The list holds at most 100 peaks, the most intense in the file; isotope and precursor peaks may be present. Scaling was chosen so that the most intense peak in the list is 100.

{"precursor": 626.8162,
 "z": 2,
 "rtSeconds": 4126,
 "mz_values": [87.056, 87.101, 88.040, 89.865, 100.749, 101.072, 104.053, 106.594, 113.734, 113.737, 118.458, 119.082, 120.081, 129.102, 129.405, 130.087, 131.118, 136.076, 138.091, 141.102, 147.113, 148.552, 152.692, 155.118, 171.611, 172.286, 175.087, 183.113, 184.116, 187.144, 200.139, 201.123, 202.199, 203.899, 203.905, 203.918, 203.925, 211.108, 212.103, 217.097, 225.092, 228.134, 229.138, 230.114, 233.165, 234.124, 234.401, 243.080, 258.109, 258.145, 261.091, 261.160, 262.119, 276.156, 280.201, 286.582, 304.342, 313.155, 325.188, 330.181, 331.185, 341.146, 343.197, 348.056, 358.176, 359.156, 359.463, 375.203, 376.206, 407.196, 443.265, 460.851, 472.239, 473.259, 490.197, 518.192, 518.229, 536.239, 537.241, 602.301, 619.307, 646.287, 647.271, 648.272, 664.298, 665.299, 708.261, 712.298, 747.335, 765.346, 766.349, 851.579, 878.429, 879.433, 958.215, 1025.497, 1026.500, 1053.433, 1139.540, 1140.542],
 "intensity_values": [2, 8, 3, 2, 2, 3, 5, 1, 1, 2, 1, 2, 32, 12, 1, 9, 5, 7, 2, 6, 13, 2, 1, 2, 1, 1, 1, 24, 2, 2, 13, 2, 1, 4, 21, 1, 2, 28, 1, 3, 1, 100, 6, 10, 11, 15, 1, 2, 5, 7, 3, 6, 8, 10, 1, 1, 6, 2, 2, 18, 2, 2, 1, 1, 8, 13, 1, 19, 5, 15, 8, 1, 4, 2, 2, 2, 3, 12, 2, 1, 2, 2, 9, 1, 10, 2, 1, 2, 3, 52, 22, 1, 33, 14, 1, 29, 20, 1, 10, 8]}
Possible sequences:
* INFLTQEMEK (confidence 0.99)
Mods: none
Calculated monoisotopic mass: 1251.6169 Da
Error: +0.7 ppm
Intensity explained: 78%
Bond coverage: 9 of 9
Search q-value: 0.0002
Stretches of unproven order: none
What each peak is: 147.113 [y(1)]; 276.156 [y(2)]; 407.196 [y(3)]; 536.239 [y(4)]; 664.298 [y(5)]; 765.346 [y(6)]; 878.429 [y(7)]; 1025.497 [y(8)]; 1139.540 [y(9)]; 228.134 [b(2)]; 375.203 [b(3)]; 129.102 [y(1)-H2O]; 130.087 [y(1)-NH3]; 258.145 [y(2)-H2O]; 518.229 [y(4)-H2O]; 646.287 [y(5)-H2O]; 647.271 [y(5)-NH3]; 747.335 [y(6)-H2O]; 211.108 [b(2)-NH3]; 358.176 [b(3)-NH3]; 200.139 [a(2)]; 212.103 [internal TQ-H2O]; 230.114 [internal TQ]; 233.165 [internal FL-CO]; 234.124 [internal NF-CO]; 243.080 [internal EM-H2O]; 258.109 [internal QE]; 261.091 [internal EM]; 261.160 [internal FL]; 262.119 [internal NF]; 325.188 [internal LTQ-H2O]; 341.146 [internal TQE-H2O]; 343.197 [internal LTQ]; 359.156 [internal TQE]; 472.239 [internal LTQE]; 490.197 [internal TQEM]; 518.192 [internal QEME]; 87.056 [imm N]; 101.072 [imm Q]; 104.053 [imm M]; 120.081 [imm F]; 229.138 [b(2) isotope]; 376.206 [b(3) isotope]; 537.241 [y(4) isotope]; 648.272 [y(5)-NH3 isotope]; 665.299 [y(5) isotope]; 766.349 [y(6) isotope]; 879.433 [y(7) isotope]; 1026.500 [y(8) isotope]; 1140.542 [y(9) isotope]

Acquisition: Proteolysis: trypsin. Spectra were acquired on Q Exactive.